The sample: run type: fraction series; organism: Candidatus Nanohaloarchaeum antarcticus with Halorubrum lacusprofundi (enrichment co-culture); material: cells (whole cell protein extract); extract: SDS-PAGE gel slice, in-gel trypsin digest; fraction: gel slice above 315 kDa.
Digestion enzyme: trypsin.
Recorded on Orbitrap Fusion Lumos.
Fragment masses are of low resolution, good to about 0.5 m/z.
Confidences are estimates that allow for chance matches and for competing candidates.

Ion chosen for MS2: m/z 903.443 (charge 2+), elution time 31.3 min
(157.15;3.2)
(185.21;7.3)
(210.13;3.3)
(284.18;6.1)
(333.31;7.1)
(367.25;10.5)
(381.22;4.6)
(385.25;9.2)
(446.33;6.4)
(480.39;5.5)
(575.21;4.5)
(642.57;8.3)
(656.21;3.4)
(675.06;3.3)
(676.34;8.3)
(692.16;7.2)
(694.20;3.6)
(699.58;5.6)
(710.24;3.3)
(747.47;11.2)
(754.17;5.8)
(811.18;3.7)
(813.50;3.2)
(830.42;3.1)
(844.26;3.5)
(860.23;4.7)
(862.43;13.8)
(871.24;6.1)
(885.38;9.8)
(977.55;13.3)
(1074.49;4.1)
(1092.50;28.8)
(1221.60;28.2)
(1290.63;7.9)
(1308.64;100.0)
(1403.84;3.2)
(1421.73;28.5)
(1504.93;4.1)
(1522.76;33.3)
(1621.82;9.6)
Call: AIVTLSEDDDATEIASR, probability 99%
Mods: none
Matched intensity: 78%
Neutral mass: 1804.871 Da
Residues the ladder does not order: A1-I2, T12-E13, A15-R17
Peak labels:
(157.15;3.2) "none"
(185.21;7.3) "b(2)"
(210.13;3.3) "none"
(284.18;6.1) "b(3)"
(333.31;7.1) "y(3)"
(367.25;10.5) "b(4)-H2O"
(381.22;4.6) "none"
(385.25;9.2) "b(4)"
(446.33;6.4) "y(4)"
(480.39;5.5) "b(5)-H2O"
(575.21;4.5) "none"
(642.57;8.3) "none"
(656.21;3.4) "none"
(675.06;3.3) "none"
(676.34;8.3) "y(6)"
(692.16;7.2) "none"
(694.20;3.6) "none"
(699.58;5.6) "none"
(710.24;3.3) "none"
(747.47;11.2) "y(7)"
(754.17;5.8) "none"
(811.18;3.7) "none"
(813.50;3.2) "none"
(830.42;3.1) "none"
(844.26;3.5) "none"
(860.23;4.7) "none"
(862.43;13.8) "y(8)"
(871.24;6.1) "none"
(885.38;9.8) "none"
(977.55;13.3) "y(9)"
(1074.49;4.1) "y(10)-H2O"
(1092.50;28.8) "y(10)"
(1221.60;28.2) "y(11)"
(1290.63;7.9) "y(12)-H2O"
(1308.64;100.0) "y(12)"
(1403.84;3.2) "y(13)-H2O"
(1421.73;28.5) "y(13)"
(1504.93;4.1) "none"
(1522.76;33.3) "y(14)"
(1621.82;9.6) "y(15)"